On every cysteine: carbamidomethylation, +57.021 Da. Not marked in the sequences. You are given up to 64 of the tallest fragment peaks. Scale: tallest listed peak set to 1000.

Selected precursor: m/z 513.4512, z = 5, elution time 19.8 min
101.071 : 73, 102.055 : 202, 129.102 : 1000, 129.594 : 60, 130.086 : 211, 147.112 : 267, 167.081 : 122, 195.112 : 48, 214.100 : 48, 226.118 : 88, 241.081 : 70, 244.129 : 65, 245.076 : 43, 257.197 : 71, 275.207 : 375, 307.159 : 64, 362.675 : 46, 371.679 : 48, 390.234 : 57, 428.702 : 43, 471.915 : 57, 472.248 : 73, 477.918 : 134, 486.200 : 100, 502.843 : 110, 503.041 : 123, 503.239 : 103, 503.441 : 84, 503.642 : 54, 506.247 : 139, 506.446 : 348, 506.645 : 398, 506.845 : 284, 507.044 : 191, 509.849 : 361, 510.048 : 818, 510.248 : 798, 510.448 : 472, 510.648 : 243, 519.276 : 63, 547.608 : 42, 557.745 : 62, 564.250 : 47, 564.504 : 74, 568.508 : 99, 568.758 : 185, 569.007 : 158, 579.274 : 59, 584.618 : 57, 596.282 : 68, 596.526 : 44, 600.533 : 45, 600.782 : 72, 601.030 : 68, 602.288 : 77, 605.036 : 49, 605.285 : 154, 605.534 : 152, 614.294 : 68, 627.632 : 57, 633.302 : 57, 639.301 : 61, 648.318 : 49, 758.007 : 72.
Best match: QMKDKQDEEQRLKEEEEDKK
ID confidence: 0.90
Chemical formula: C104H175N31O42S
Calculated monoisotopic mass: 2562.2232 Da
Error: -1.4 ppm
Matched intensity: 58%
Species: Homo sapiens
Measured neutral mass: 2562.220 Da
Stretches of unproven order: Q1-Q6, D7-E9, Q10-E15
Marked peaks: y1+ = 147.112, y2+ = 275.207, y3+ = 390.234, y4+ = 519.276, y5+ = 648.318, y11+++ = 477.918, y14+++ = 602.288, y1-H2O+ = 129.102, y1-NH3+ = 130.086, y2-H2O+ = 257.197, y2-NH3++ = 129.594, b4-NH3+ = 486.200, b5-NH3+ = 614.294, b5-H2O++ = 307.159, b6-NH3++ = 371.679, b7-H2O++ = 428.702, b9-H2O++ = 557.745, a1+ = 101.071, p-H2O^5 = 509.849, p-NH3^5 = 510.048, E immonium = 102.055, p-NH3^5 13C = 510.248, p-NH3^5 13C2 = 510.448, p-NH3^5 13C3 = 510.648

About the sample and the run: Material from Homo sapiens was analysed. Sample conditions: method: strong cation exchange fractionation; extract: strong cation exchange peptide fraction; fraction: SCX fraction 5. Protein cleavage by trypsin. Fragmentation used: HCD.